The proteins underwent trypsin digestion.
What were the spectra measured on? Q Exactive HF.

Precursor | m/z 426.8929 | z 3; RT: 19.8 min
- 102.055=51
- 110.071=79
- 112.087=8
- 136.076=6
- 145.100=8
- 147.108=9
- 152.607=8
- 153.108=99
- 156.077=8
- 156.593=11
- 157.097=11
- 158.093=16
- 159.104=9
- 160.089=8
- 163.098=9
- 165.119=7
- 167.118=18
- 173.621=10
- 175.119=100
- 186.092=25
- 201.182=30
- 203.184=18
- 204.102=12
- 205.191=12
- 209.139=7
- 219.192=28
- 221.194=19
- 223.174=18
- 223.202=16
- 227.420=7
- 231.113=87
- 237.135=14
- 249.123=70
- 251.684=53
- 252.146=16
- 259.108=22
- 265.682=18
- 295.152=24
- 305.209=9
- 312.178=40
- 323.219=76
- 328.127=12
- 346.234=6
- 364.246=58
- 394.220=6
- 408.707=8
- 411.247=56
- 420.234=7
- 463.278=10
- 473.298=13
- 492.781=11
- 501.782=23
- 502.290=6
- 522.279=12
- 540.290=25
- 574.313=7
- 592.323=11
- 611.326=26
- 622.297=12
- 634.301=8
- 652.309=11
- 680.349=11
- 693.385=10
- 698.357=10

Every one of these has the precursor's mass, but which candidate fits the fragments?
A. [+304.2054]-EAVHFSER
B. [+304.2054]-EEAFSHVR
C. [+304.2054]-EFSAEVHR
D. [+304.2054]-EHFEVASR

C
Matching b and y ions: 1 for A, 2 for B, 7 for C and 1 for D.

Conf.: 99%
Fragment annotation:
- 175.119: y1
- 312.178: y2
- 156.593: y2++
- 411.247: y3
- 540.290: y4
- 611.326: y5
- 698.357: y6
- 158.093: y1-NH3
- 295.152: y2-NH3
- 394.220: y3-NH3
- 522.279: y4-H2O
- 680.349: y6-H2O
- 102.055: Imm-E
- 110.071: Imm-H
- 112.087: Imm-R-NH3